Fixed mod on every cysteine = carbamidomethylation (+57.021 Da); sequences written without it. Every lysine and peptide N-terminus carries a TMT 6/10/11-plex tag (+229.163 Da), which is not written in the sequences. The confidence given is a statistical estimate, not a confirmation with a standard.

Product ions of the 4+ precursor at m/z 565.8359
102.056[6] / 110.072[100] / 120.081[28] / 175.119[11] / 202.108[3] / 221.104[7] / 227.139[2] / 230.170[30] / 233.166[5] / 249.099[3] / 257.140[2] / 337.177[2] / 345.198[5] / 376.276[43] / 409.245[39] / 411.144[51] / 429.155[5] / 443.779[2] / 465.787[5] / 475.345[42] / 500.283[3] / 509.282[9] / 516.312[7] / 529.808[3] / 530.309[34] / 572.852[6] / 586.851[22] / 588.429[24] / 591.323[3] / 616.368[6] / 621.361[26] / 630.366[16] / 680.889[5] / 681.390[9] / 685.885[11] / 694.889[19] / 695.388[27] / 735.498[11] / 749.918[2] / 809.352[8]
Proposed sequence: DKDIELSEHFLVK
P(correct): 0.99
Mods: only the fixed ones
Calculated mass: 2259.3083 Da
Mass error: +2.7 ppm
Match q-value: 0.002
Protein match: Myomesin 2 (Myom2, Q14BI5)
Location: 1382-1394
Taxon: Mus musculus
Observed mass: 2259.314 Da
Peak assignments:
immonium E 102.06
immonium H 110.07
immonium F 120.08
cleaved tag 230.17
b1 345.20
y1 376.28
b3 2+ 409.25
b4 2+ 465.79
y2 475.35
b9 3+ 509.28
b5 2+ 530.31
b6 2+ 586.85
y3 588.43
b7-H2O 2+ 621.36
b7 2+ 630.37
b8-H2O 2+ 685.89
b8 2+ 694.89
b8 2+ isotope 695.39
y4 735.50

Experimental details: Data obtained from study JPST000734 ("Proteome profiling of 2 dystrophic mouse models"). The analysed material came from Mus musculus. Proteolysis: trypsin. Note that the data were acquired on Q Exactive with HCD fragmentation.